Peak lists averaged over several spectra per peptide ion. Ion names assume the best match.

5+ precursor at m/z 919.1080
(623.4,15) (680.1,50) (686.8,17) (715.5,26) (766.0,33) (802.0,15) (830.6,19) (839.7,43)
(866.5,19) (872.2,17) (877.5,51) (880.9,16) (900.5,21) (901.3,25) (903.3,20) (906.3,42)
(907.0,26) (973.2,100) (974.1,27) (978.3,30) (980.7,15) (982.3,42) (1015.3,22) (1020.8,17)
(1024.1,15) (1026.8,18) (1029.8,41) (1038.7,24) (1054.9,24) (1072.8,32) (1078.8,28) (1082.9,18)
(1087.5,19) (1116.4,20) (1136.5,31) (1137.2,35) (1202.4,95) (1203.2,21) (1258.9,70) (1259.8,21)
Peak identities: {"1202.4": "b21^2+", "1258.9": "b22^2+", "877.5": "b23^3+", "680.1": "y12^2+", "839.7": "b22^3+", "982.3": "y18^2+", "906.3": "b24^3+", "766.0": "y14^2+", "1136.5": "b20^2+", "1078.8": "b29^3+", "715.5": "y13^2+", "1038.7": "y19^2+", "1116.4": "b30^3+", "830.6": "y15^2+", "623.4": "y11^2+", "802.0": "b21^3+"}
Peptide call: FVPMSAKLDPLIIAFDRPFLMIISDTETAIAPFLAKIFNPK (very likely)
Theoretical neutral mass: 4590.5038 Da
Stretches of unproven order: F1-L20, D25-T26, A31-K41

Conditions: The sample originates from Rattus norvegicus. These are CID spectra. Low-resolution MS/MS; allow 0.5 m/z on fragment masses.